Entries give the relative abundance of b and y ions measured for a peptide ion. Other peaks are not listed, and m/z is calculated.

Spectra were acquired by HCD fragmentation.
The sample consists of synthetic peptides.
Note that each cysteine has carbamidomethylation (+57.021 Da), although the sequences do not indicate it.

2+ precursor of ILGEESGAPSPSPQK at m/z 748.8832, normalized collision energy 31
147.113; 3 <y1>
227.175; 32 <b2>
275.171; 2 <y2>
284.197; 14 <b3>
370.701; 2 <y7 2+>
372.224; 34 <y3>
413.239; 7 <b4>
459.256; 4 <y4>
542.282; 3 <b5>
556.309; 36 <y5>
629.314; 1 <b6>
635.799; 1 <y13 2+>
643.341; 7 <y6>
686.336; 1 <b7>
692.341; 4 <y14 2+>
740.394; 100 <y7>
757.373; 5 <b8>
811.431; 13 <y8>
868.452; 32 <y9>
941.457; 1 <b10>
955.484; 46 <y10>
1084.527; 31 <y11>
1125.542; 1 <b12>
1213.570; 7 <y12>
1270.591; 65 <y13>
1383.675; 4 <y14>

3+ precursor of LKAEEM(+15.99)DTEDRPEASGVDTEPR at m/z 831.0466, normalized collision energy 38
175.119; 16 <y1>
242.186; 20 <b2>
272.172; 100 <y2>
313.223; 8 <b3>
442.266; 3 <b4>
502.262; 56 <y4>
617.289; 5 <y5>
657.326; 34 <y12 2+>
714.839; 13 <y13 2+>
716.357; 3 <y6>
773.379; 3 <y7>
779.361; 8 <y14 2+>
829.884; 34 <y15 2+>
860.411; 5 <y8>
887.398; 10 <y16 2+>
888.391; 4 <b16 2+>
931.448; 10 <y9>
1060.491; 3 <y10>
1125.477; 7 <y20 2+>
1157.543; 23 <y11>

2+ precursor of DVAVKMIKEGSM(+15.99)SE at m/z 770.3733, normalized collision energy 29
148.060; 4 <y1>
215.103; 38 <b2>
235.092; 6 <y2>
286.140; 100 <b3>
382.128; 5 <y3>
385.208; 26 <b4>
469.160; 2 <y4>
513.303; 3 <b5>
526.181; 4 <y5>
578.273; 15 <y10 2+>
579.813; 1 <b11 2+>
627.807; 9 <y11 2+>
644.344; 18 <b6>
653.331; 2 <b12 2+>
655.224; 5 <y6>
663.326; 18 <y12 2+>
696.847; 4 <b13 2+>
712.860; 9 <y13 2+>
757.428; 13 <b7>
783.319; 21 <y7>
885.523; 1 <b8>
896.403; 16 <y8>
1014.565; 3 <b9>
1027.443; 27 <y9>
1071.587; 2 <b10>
1155.538; 27 <y10>
1158.619; 2 <b11>
1254.607; 5 <y11>
1325.644; 3 <y12>

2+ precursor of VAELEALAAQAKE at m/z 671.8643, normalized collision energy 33
148.060; 4 <y1>
171.113; 100 <b2>
276.155; 30 <y2>
300.155; 92 <b3>
347.193; 27 <y3>
365.708; 1 <y7 2+>
413.239; 16 <b4>
475.251; 20 <y4>
522.290; 1 <y10 2+>
542.282; 7 <b5>
546.288; 37 <y5>
613.319; 10 <b6>
617.325; 48 <y6>
726.403; 4 <b7>
730.409; 32 <y7>
797.440; 3 <b8>
801.446; 46 <y8>
868.477; 1 <b9>
930.489; 43 <y9>
996.536; 1 <b10>
1043.573; 22 <y10>
1067.573; 1 <b11>
1172.616; 14 <y11>
1243.653; 8 <y12>

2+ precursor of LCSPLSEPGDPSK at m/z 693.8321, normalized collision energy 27
147.113; 1 <y1>
234.145; 1 <y2>
274.122; 62 <b2>
331.198; 33 <y3>
361.154; 33 <b3>
446.225; 1 <y4>
458.207; 3 <b4>
503.246; 1 <y5>
513.759; 29 <y10 2+>
557.275; 34 <y11 2+>
571.291; 4 <b5>
600.299; 60 <y6>
637.290; 11 <y12 2+>
658.323; 2 <b6>
729.341; 12 <y7>
787.365; 10 <b7>
816.373; 32 <y8>
929.457; 9 <y9>
1026.510; 100 <y10>
1056.467; 7 <b10>
1113.542; 100 <y11>
1273.573; 3 <y12>

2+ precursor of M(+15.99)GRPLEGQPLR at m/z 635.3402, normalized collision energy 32
175.119; 67 <y1>
205.064; 7 <b2>
361.165; 22 <b3>
385.256; 15 <y3>
443.216; 5 <b8 2+>
455.261; 17 <y8 2+>
513.314; 3 <y4>
533.312; 4 <y9 2+>
561.823; 20 <y10 2+>
570.336; 50 <y5>
699.378; 12 <y6>
700.345; 18 <b6>
757.366; 3 <b7>
812.462; 5 <y7>
885.425; 30 <b8>
909.515; 100 <y8>
1095.562; 11 <b10>

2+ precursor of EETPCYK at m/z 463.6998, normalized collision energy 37
147.113; 22 <y1>
259.092; 15 <b2>
284.133; 39 <y4 2+>
310.176; 50 <y2>
334.657; 1 <y5 2+>
470.207; 65 <y3>
567.260; 100 <y4>
668.307; 16 <y5>
797.350; 2 <y6>

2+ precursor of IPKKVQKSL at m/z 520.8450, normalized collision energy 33
132.102; 2 <y1>
211.144; 6 <b2>
219.134; 9 <y2>
339.239; 2 <b3>
347.229; 6 <y3>
411.782; 7 <b7 2+>
415.777; 8 <y7 2+>
455.298; 12 <b8 2+>
464.303; 100 <y8 2+>
467.334; 2 <b4>
475.287; 3 <y4>
566.402; 3 <b5>
574.356; 6 <y5>
694.461; 4 <b6>
702.451; 18 <y6>
822.556; 3 <b7>
830.546; 18 <y7>
909.588; 2 <b8>
927.599; 22 <y8>

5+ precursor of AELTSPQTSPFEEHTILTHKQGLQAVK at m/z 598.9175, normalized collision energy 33
147.113; 27 <y1>
201.087; 8 <b2>
246.181; 7 <y2>
314.171; 3 <b3>
317.218; 7 <y3>
415.219; 2 <b4>
436.272; 8 <y8 2+>
502.251; 10 <b5>
504.801; 7 <y9 2+>
525.311; 4 <y14 3+>
555.325; 5 <y10 2+>
568.325; 7 <y15 3+>
599.304; 100 <b6>
611.339; 6 <y16 3+>
611.867; 6 <y11 2+>
615.382; 7 <y6>
660.362; 12 <y17 3+>
692.713; 46 <y18 3+>
718.933; 7 <y13 2+>
721.723; 4 <y19 3+>
743.441; 11 <y7>
787.462; 9 <y14 2+>
849.434; 5 <b23 3+>
851.984; 5 <y15 2+>
916.505; 12 <y16 2+>
990.039; 5 <y17 2+>
1008.595; 3 <y9>
1038.565; 11 <y18 2+>
1222.727; 3 <y11>

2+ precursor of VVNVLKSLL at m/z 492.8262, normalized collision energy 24
132.102; 13 <y1>
199.144; 46 <b2>
245.186; 1 <y2>
313.187; 20 <b3>
332.218; 1 <y3>
336.736; 1 <y6 2+>
370.737; 1 <b7 2+>
393.758; 5 <y7 2+>
412.255; 9 <b4>
427.279; 1 <b8 2+>
443.292; 6 <y8 2+>
460.313; 11 <y4>
525.340; 4 <b5>
573.397; 36 <y5>
653.434; 1 <b6>
672.465; 14 <y6>
740.466; 7 <b7>
786.508; 100 <y7>
853.551; 10 <b8>
885.577; 7 <y8>